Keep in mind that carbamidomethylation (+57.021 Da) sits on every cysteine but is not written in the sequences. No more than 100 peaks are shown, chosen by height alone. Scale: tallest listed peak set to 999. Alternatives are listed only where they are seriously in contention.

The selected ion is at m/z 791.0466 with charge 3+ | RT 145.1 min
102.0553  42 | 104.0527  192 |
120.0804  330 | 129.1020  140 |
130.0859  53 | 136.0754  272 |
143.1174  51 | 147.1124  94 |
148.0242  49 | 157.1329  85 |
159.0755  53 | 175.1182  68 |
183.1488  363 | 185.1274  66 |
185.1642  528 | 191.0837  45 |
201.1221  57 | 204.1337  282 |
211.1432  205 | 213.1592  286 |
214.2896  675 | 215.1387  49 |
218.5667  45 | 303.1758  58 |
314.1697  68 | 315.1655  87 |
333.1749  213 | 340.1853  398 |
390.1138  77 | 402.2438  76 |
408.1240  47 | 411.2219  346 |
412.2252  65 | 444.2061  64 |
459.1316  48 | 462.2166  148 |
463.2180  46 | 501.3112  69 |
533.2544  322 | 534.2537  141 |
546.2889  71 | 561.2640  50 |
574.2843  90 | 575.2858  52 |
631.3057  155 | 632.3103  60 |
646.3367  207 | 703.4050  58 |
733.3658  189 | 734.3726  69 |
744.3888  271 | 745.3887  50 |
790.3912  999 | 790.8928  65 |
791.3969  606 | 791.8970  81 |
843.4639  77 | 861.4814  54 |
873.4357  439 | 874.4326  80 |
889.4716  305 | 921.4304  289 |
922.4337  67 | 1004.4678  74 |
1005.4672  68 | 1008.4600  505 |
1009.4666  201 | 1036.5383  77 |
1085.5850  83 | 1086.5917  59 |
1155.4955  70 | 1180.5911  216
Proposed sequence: VLPIEAYGIEMM[Oxidation]SMGSLAEEGK
Reliability: favoured
Runners-up: VLPIEAYGIEM[Oxidation]MSMGSLAEEGK, outside chance
The fragments leave the site open.
Precursor neutral mass: 2370.118 Da
Matched peaks, taking the likeliest candidate:
immonium E: 102.0553
immonium M: 104.0527
y1-18: 129.1020
y1-17: 130.0859
immonium Y: 136.0754
y1: 147.1124
int(LA-28): 157.1329
int(LP-28): 183.1488
int(LA): 185.1274
a2: 185.1642
int(SL): 201.1221
y2: 204.1337
int(LP): 211.1432
b2: 213.1592
int(IEA): 314.1697
y3-18: 315.1655
y3: 333.1749
int(PIE): 340.1853
int(EMM[Oxidation]-18): 390.1138
int(EMM[Oxidation]): 408.1240
int(PIEA): 411.2219
int(PIEA) iso1: 412.2252
y4-18: 444.2061
y4: 462.2166
int(YGIE): 463.2180
y5: 533.2544
y5 iso1: 534.2537
int(PIEAY): 574.2843
int(PIEAY) iso1: 575.2858
int(PIEAYG): 631.3057
int(PIEAYG) iso1: 632.3103
y6: 646.3367
y7: 733.3658
y7 iso1: 734.3726
b8: 843.4639
y9: 921.4304
y9 iso1: 922.4337
y10: 1008.4600
y10 iso1: 1009.4666
b10: 1085.5850
b10 iso1: 1086.5917
y11: 1155.4955

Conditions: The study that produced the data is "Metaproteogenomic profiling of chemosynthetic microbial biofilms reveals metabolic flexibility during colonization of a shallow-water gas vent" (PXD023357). Experimental condition: organism: microbial mat metagenome (Epsilon- and Gammaproteobacteria); material: filamentous microbial biofilm; setting: shallow-water marine gas vent, about 3 m depth; extract: total protein, Laemmli buffer and urea, in-gel trypsin digest; method: label-free nanoLC-MS/MS, C18, Q Exactive HF, data-dependent acquisition. Proteolytic enzyme: trypsin.